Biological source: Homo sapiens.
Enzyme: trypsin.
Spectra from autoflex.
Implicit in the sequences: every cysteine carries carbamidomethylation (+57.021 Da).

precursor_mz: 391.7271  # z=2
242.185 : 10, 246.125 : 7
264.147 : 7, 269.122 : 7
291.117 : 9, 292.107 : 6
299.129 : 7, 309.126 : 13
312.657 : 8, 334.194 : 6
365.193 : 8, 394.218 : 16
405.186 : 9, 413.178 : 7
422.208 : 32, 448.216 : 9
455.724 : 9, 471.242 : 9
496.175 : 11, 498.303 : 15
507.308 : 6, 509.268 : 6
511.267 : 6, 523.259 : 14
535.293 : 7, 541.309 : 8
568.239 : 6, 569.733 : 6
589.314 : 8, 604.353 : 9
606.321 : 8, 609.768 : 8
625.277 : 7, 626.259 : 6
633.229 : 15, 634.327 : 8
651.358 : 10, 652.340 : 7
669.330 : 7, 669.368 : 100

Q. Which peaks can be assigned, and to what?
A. 498.30: y4; 669.37: y6; 422.21: b4; 535.29: b5; 651.36: y6-H2O; 652.34: y6-NH3; 405.19: b4-NH3; 394.22: a4; 365.19: NHI internal

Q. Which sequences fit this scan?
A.
  IGNHITK (good, 95%)

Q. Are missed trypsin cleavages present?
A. No, none.